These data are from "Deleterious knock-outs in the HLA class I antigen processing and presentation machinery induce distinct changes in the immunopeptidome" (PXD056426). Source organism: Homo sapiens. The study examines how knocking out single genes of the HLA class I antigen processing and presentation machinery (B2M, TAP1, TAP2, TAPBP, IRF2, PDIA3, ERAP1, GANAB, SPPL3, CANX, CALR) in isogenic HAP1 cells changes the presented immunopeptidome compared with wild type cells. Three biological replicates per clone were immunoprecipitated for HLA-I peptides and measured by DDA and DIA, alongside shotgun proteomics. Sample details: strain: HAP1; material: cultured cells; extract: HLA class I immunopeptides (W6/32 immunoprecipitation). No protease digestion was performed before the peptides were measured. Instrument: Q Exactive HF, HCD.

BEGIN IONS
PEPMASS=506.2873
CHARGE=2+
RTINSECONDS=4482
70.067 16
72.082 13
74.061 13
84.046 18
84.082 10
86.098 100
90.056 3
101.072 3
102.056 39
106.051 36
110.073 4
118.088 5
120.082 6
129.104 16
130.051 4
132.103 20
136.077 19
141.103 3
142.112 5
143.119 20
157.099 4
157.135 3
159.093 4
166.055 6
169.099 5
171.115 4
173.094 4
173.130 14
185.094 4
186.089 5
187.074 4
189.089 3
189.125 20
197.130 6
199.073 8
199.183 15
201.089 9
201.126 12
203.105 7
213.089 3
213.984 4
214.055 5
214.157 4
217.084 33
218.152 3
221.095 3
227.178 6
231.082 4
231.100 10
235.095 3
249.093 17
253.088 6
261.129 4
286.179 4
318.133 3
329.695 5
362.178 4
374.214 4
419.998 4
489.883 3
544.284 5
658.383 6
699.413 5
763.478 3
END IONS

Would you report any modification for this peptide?
Yes, report oxidation on M2.

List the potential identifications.
TM[+15.9949]IKGLYGI (0.99)

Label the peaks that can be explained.
74.061: a1
84.082: Imm-K-NH3
86.098: Imm-L/I
132.103: y1
136.077: Imm-Y
171.115: y2-H2O
185.094: b2-CH4SO
189.125: y2
221.095: a2
231.082: b2-H2O
249.093: b2
362.178: b3
763.478: y7

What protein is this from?
L-lactate dehydrogenase A chain (LDHA, P00338), residues 275 to 283.

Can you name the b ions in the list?
b2 and b3.

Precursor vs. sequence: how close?
That is an error of +12.8 ppm, since the calculated m/z is 506.2808.

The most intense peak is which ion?
m/z 86.098 is due to Imm-L/I, that is, the immonium ion of leucine or isoleucine.